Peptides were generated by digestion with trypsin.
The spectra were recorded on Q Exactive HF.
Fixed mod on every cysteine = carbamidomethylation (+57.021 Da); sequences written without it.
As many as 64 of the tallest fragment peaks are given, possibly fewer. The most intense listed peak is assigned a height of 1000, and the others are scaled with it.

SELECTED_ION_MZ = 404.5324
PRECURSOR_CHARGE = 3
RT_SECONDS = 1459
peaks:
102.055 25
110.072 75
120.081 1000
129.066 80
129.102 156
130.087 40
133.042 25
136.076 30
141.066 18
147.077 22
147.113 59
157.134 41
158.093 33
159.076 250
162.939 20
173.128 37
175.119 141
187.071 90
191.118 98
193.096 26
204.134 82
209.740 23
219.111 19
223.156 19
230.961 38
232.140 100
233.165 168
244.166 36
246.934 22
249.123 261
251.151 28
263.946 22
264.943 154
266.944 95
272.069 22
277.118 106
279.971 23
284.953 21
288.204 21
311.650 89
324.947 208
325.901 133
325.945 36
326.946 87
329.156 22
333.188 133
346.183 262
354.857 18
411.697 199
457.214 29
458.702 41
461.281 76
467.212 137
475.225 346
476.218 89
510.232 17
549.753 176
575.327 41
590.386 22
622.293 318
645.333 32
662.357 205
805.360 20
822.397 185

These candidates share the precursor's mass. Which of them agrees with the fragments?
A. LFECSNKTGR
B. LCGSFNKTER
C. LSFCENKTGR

A
Totals of matched b and y ions: 10 for A, 2 for B and 6 for C.

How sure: 99%
Marked peaks: immonium E (102.055) | immonium F (120.081) | immonium C(cam) (133.042) | internal TG-H2O (141.066) | y1-NH3 (158.093) | internal TG (159.076) | y1 (175.119) | y2 (232.140) | a2 (233.165) | internal FE-CO (249.123) | internal FE (277.118) | y3 (333.188) | y7++ (411.697) | y4 (461.281) | y8-H2O++ (467.212) | y8++ (476.218) | b9-H2O++ (510.232) | y9++ (549.753) | y5 (575.327) | y6-NH3 (645.333) | y6 (662.357) | y7-NH3 (805.360) | y7 (822.397)